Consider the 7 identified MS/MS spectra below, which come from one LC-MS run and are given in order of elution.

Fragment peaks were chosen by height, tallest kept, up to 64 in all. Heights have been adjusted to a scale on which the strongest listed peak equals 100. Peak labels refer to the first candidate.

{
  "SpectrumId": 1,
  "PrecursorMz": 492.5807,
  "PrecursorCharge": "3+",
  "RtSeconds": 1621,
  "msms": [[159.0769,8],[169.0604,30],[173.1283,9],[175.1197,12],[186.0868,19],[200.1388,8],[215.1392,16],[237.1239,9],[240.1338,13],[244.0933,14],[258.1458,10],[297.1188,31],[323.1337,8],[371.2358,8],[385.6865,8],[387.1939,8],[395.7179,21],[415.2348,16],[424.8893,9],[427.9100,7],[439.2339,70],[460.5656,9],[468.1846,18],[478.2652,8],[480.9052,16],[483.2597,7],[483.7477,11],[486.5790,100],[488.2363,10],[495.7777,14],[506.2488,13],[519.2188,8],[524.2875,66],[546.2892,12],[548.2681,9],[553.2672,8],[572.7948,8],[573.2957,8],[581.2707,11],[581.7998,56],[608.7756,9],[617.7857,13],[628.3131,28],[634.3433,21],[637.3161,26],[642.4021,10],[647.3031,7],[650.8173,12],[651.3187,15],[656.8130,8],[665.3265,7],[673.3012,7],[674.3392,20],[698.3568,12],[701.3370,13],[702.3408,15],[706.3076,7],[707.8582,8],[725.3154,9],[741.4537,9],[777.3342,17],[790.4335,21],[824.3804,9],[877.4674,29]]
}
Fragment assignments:
mz,ion
506.2488,y4
634.3433,y5 +K
790.4335,y7 +GV
395.7179,y7++
877.4674,y8 +S
439.2339,y8++
495.7777,y9++ +L
524.2875,y10++ +G
581.7998,y11++ +D
674.3392,y13++ +GQ
186.0868,b2 +QG
665.3265,b13++
258.1458,y2-H2O
488.2363,y4-H2O
572.7948,y11-H2O++
573.2957,y11-NH3++
637.3161,y12-NH3++
169.0604,b2-NH3
297.1188,b3-NH3
468.1846,b5-H2O
581.2707,b6-H2O
725.3154,b8-H2O
824.3804,b9-H2O
656.8130,b13-NH3++
486.5790,precursor-H2O+++
244.0933,QD internal
Leading candidate: QGQDGLSGVKETEK
Reliability: confident, 99%
Other contenders: none found
Error: -4.1 ppm
Backbone bonds with an ion: 10 of 13
Source protein: Endoplasmic reticulum resident protein 29 (Erp29, G3H284)
Position in protein: 183-196
Species: Cricetulus griseus
Measured neutral mass: 1474.720 Da

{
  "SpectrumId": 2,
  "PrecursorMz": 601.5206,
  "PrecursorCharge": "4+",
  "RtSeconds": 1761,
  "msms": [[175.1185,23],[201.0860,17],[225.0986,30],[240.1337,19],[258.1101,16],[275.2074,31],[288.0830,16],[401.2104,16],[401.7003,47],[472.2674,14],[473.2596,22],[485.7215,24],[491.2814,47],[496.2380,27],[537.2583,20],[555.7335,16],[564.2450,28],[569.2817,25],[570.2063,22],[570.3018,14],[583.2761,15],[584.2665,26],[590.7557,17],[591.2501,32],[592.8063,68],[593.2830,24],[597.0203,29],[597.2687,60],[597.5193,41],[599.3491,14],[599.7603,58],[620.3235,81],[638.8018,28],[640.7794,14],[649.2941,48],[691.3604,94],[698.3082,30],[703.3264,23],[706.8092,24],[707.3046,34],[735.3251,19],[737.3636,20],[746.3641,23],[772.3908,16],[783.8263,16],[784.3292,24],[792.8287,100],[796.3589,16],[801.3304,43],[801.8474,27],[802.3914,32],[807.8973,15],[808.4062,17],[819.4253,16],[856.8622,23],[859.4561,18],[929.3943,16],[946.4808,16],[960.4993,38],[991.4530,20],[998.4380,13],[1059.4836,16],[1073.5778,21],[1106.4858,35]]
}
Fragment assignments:
mz,ion
275.2074,y2 +KK
491.2814,y4 +SE
620.3235,y5 +E
691.3604,y6 +A
819.4253,y7 +Q
991.4530,y9 +GD
496.2380,y9++
1106.4858,y10 +D
638.8018,y12++ +AV
703.3264,y13++ +E
796.3589,y14++ +W
225.0986,b2 +HS
570.2063,b5 +ESE
698.3082,b6 +K
998.4380,b8 +NW
564.2450,b9++ +E
599.7603,b10++ +A
649.2941,b11++ +V
706.8092,b12++ +D
735.3251,b13++ +G
792.8287,b14++ +D
856.8622,b15++ +Q
802.3914,y7-NH3
401.2104,y7-H2O++
401.7003,y7-NH3++
555.7335,b9-NH3++
590.7557,b10-H2O++
591.2501,b10-NH3++
640.7794,b11-NH3++
783.8263,b14-H2O++
784.3292,b14-NH3++
597.0203,precursor-H2O++++
597.2687,precursor-NH3++++
201.0860,EA internal
288.0830,DGD internal
597.5193,precursor-NH3++++ M+1
707.3046,b12++ M+1
Leading candidate: HSESEKNWEAVDGDQAESEKK
Reliability: confident, 99%
Other contenders: none found
Error: -3.7 ppm
Backbone bonds with an ion: 15 of 20
Measured neutral mass: 2402.053 Da
Probably co-isolated: KITIGQSPTEK/2 at m/z 601.34, with y7 746.3641, y8 859.4561, y9 960.4993, y10 1073.5778

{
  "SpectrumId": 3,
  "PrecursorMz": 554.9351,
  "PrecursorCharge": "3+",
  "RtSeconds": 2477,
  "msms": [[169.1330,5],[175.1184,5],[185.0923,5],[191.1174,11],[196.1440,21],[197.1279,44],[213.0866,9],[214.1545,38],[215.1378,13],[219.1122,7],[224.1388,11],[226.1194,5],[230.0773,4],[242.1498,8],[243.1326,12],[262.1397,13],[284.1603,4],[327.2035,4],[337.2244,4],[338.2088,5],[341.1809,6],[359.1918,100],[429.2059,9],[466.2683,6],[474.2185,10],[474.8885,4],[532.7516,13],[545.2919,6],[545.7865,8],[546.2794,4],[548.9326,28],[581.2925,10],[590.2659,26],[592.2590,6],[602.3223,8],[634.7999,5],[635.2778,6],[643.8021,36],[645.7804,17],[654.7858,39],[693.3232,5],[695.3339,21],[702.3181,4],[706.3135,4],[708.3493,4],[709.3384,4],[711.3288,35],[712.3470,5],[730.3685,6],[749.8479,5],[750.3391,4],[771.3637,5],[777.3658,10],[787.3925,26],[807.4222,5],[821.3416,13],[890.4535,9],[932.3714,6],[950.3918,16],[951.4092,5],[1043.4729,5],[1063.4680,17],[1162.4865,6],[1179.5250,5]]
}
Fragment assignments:
mz,ion
262.1397,y2 +DK
359.1918,y3 +P
474.2185,y4 +D
730.3685,y6 +QK
787.3925,y7 +G
532.7516,y9++ +NY
1179.5250,y10 +D
590.2659,y10++
654.7858,y11++ +E
711.3288,y12++ +L
242.1498,b2 +QI
341.1809,y3-H2O
645.7804,y11-H2O++
702.3181,y12-H2O++
224.1388,b2-H2O
337.2244,b3-H2O
338.2088,b3-NH3
466.2683,b4-H2O
581.2925,b5-H2O
695.3339,b6-H2O
1043.4729,b9-H2O
643.8021,b11-H2O++
749.8479,b13-H2O++
750.3391,b13-NH3++
214.1545,a2
548.9326,precursor-H2O+++
185.0923,DP-CO internal
213.0866,DP internal
215.1378,LE-CO internal
230.0773,DN internal
243.1326,LE internal
429.2059,GQKD internal
Leading candidate: QILEDNYGQKDPDK
Reliability: confident, 99%
Other contenders: none found
Error: -3.7 ppm
Backbone bonds with an ion: 9 of 13
Source protein: Farnesyl pyrophosphate synthase (Fdps, A0A9J7HAE3)
Position in protein: 351-364
Species: Cricetulus griseus
Measured neutral mass: 1661.783 Da

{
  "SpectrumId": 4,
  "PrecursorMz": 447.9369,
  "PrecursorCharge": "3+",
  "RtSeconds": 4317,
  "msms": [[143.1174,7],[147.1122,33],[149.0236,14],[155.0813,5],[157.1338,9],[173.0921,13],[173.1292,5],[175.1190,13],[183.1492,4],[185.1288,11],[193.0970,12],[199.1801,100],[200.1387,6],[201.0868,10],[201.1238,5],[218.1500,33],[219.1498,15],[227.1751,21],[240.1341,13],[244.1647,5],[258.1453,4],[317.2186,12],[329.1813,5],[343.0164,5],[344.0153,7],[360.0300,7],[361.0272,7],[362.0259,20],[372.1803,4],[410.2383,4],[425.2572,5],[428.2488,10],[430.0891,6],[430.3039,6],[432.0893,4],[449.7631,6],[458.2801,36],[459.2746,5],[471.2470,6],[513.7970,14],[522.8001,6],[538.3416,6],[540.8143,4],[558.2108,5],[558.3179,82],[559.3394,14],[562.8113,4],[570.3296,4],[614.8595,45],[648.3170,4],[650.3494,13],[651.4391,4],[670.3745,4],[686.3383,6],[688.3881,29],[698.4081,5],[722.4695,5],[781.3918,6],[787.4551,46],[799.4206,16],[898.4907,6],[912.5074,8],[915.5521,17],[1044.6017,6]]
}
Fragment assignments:
mz,ion
147.1122,y1 +K
218.1500,y2 +A
317.2186,y3 +V
430.3039,y4 +I
559.3394,y5 +E
688.3881,y6 +E
787.4551,y7 +V
915.5521,y8 +K
458.2801,y8++
1044.6017,y9 +E
522.8001,y9++
558.3179,y10++ +A
614.8595,y11++ +L
227.1751,b2 +LL
912.5074,b8
200.1387,y2-H2O
201.1238,y2-NH3
670.3745,y6-H2O
449.7631,y8-NH3++
513.7970,y9-H2O++
199.1801,a2
157.1338,LA-CO internal
173.0921,AE-CO internal
185.1288,LA internal
201.0868,AE internal
240.1341,EK-H2O internal
258.1453,EK internal
329.1813,AEK internal
428.2488,AEKV internal
471.2470,VEEI internal
Leading candidate: LLAEKVEEIVAK
Reliability: confident, 99%
Other contenders: none found
Error: -2.0 ppm
Backbone bonds with an ion: 11 of 11
Measured neutral mass: 1340.789 Da

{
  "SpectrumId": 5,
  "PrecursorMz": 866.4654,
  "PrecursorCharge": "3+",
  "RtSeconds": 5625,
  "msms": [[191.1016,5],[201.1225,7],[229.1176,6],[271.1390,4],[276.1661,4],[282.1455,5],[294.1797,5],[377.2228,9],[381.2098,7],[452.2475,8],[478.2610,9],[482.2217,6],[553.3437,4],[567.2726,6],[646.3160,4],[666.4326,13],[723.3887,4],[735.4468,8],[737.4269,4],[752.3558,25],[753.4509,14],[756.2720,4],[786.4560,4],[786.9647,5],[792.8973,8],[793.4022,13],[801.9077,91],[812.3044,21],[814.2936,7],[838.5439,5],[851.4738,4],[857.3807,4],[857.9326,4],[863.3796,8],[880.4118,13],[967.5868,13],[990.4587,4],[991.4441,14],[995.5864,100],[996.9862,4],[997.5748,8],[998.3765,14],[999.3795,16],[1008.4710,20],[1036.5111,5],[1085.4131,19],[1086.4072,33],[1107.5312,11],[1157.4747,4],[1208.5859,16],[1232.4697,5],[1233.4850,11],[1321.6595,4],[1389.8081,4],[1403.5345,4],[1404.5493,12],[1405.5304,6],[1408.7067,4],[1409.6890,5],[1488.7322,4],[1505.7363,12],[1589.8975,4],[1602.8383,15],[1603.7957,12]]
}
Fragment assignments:
mz,ion
294.1797,y2 +FK
381.2098,y3 +S
452.2475,y4 +A
567.2726,y5 +D
752.3558,y7 +GQ
880.4118,y8 +Q
1008.4710,y9 +Q
1107.5312,y10 +V
1208.5859,y11 +T
1321.6595,y12 +L
1408.7067,y13 +S
1505.7363,y14 +P
1602.8383,y15 +P
801.9077,y15++
553.3437,b5
666.4326,b6 +I
753.4509,b7 +S
995.5864,b9 +IE
1389.8081,b13
1589.8975,b15 +TV
863.3796,y8-NH3
990.4587,y9-H2O
991.4441,y9-NH3
1488.7322,y14-NH3
792.8973,y15-H2O++
793.4022,y15-NH3++
857.9326,y16-NH3++
735.4468,b7-H2O
737.4269,b14-NH3++
786.4560,b15-H2O++
786.9647,b15-NH3++
967.5868,a9
201.1225,IS internal
282.1455,PPS internal
Leading candidate: LRSPVISIEPPSLTVQQGQDASFK
Reliability: confident, 99%
Other contenders: none found
Error: -4.5 ppm
Backbone bonds with an ion: 16 of 23
Measured neutral mass: 2596.374 Da

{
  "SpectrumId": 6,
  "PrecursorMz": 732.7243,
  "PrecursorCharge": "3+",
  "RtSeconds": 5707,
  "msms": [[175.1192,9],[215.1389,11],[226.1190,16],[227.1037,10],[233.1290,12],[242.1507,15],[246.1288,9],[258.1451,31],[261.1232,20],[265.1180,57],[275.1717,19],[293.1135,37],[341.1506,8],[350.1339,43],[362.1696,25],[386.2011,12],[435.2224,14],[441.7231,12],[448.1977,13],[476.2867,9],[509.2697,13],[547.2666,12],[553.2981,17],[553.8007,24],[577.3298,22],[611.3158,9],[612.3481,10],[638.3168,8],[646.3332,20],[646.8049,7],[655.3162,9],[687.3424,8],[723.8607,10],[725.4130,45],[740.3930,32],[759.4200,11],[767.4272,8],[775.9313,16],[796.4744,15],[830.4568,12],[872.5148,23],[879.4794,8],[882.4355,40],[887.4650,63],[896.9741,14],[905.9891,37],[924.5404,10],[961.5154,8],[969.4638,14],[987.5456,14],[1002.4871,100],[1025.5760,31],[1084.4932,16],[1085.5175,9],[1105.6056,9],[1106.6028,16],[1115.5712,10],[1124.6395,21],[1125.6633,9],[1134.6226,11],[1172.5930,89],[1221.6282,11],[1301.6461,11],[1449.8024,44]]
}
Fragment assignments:
mz,ion
612.3481,y5
796.4744,y7 +AL
924.5404,y8 +Q
1025.5760,y9 +T
1124.6395,y10 +V
1449.8024,y13 +PEV
725.4130,y13++
775.9313,y14++ +T
905.9891,y16++ +PY
258.1451,b3 +SGL
386.2011,b4 +Q
767.4272,y14-NH3++
896.9741,y16-H2O++
961.5154,y17-NH3++
362.1696,PYT internal
Leading candidate: SGLQPYTPEVVTQALNTHLK
Reliability: fairly confident, 90%
Other contenders: none found
Error: -3.4 ppm
Backbone bonds with an ion: 9 of 19
Measured neutral mass: 2195.151 Da
Probably co-isolated: YFHVVIAGPQDSPFEGGTFK/3 at m/z 732.69, with b3 448.1977, y5 509.2697, b4 547.2666, y6 638.3168, b5 646.3332, b6 759.4200, b7 830.4568, y8 882.4355, y9 969.4638, y10 1084.4932

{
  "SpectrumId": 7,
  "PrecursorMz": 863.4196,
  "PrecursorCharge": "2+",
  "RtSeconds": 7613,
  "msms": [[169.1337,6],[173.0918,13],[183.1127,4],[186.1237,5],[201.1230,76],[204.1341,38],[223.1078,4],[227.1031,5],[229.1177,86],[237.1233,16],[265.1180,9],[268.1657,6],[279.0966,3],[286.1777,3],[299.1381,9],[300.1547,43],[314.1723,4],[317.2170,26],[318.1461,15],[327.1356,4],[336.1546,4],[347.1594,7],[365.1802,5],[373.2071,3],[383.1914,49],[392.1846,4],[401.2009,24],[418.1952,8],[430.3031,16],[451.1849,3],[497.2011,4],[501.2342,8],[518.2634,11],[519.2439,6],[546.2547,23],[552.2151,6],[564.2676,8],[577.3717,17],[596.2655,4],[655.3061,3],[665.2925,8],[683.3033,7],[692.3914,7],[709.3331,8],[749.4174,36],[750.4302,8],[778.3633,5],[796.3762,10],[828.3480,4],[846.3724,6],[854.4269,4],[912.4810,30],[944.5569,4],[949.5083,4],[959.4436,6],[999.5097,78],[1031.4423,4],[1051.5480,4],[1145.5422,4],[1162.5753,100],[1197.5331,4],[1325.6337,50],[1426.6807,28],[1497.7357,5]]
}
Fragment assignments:
mz,ion
204.1341,y2 +GK
317.2170,y3 +L
430.3031,y4 +L
577.3717,y5 +F
692.3914,y6 +D
749.4174,y7 +G
912.4810,y8 +Y
999.5097,y9 +S
1162.5753,y10 +Y
1325.6337,y11 +Y
1426.6807,y12 +T
1497.7357,y13 +A
229.1177,b2 +DL
300.1547,b3 +A
401.2009,b4 +T
564.2676,b5 +Y
186.1237,y2-H2O
1145.5422,y10-NH3
383.1914,b4-H2O
546.2547,b5-H2O
201.1230,a2
373.2071,a4
854.4269,precursor-H2O++
173.0918,AT internal
237.1233,TY-CO internal
265.1180,TY internal
268.1657,LAT-H2O internal
286.1777,LAT internal
299.1381,YY-CO internal
318.1461,ATY-H2O internal
327.1356,YY internal
336.1546,ATY internal
Leading candidate: DLATYYSYGDFLLGK
Reliability: confident, 99%
Other contenders: none found
Error: -3.0 ppm
Backbone bonds with an ion: 12 of 14
Source protein: Nucleolar protein 1 (Nop2, G3GUM9)
Position in protein: 255-269
Species: Cricetulus griseus
Measured neutral mass: 1724.825 Da

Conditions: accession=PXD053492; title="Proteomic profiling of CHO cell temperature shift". The biological source of the sample is Cricetulus griseus. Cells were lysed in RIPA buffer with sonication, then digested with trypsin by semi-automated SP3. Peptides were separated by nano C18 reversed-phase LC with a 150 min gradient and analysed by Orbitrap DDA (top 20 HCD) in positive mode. Experimental condition: strain: CHO-K1 (monoclonal antibody producing); material: cells; medium: SFM-II; treatment: 37 °C (no shift). The peptides result from digestion with trypsin. MS2 spectra: HCD, acquired on Orbitrap Eclipse.